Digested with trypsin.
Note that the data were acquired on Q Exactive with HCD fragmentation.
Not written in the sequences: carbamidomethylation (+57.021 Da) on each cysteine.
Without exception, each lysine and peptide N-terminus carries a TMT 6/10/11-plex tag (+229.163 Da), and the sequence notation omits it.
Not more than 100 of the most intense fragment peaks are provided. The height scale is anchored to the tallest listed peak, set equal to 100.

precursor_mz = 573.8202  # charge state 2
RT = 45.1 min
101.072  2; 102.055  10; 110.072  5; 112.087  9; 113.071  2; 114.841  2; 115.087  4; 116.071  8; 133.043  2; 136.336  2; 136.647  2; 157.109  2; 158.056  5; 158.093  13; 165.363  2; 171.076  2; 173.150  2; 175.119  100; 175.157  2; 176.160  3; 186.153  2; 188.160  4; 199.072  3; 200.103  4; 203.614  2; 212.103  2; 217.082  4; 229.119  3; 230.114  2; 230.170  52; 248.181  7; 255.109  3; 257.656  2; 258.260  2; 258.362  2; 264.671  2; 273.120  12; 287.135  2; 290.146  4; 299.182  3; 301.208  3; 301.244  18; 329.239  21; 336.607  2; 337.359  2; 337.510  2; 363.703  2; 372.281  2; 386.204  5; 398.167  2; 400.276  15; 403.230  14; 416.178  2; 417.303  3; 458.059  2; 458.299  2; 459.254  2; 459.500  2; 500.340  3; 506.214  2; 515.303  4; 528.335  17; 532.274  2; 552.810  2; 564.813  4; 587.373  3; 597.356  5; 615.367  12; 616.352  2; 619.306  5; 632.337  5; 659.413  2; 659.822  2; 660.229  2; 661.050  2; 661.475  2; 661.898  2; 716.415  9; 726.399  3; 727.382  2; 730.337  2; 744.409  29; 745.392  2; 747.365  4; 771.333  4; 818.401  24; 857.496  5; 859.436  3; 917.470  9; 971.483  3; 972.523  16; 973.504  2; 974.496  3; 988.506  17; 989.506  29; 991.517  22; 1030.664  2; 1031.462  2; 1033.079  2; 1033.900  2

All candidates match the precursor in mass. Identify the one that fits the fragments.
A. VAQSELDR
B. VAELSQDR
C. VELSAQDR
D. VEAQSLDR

A
Looking at matched b and y ions, we get 14 for A, 8 for B, 6 for C and 8 for D.

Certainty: 99%
Fragment matches: 101.072 is immonium Q | 102.055 is immonium E | 112.087 is immonium R-NH3 | 157.109 is y1-H2O+ | 158.093 is y1-NH3+ | 175.119 is y1+ | 199.072 is SE-H2O internal | 200.103 is AQ internal | 217.082 is SE internal | 229.119 is LD internal | 230.170 is tag ion | 273.120 is y2-NH3+ | 287.135 is AQS internal | 290.146 is y2+ | 301.244 is a1+ | 329.239 is b1+ | 372.281 is a2+ | 386.204 is y3-NH3+ | 400.276 is b2+ | 403.230 is y3+ | 416.178 is AQSE internal | 500.340 is a3+ | 528.335 is b3+ | 532.274 is y4+ | 564.813 is precursor-H2O++ | 587.373 is a4+ | 597.356 is b4-H2O+ | 615.367 is b4+ | 619.306 is y5+ | 716.415 is a5+ | 726.399 is b5-H2O+ | 727.382 is b5-NH3+ | 730.337 is y6-NH3+ | 744.409 is b5+ | 747.365 is y6+ | 818.401 is y7+ | 857.496 is b6+ | 972.523 is b7+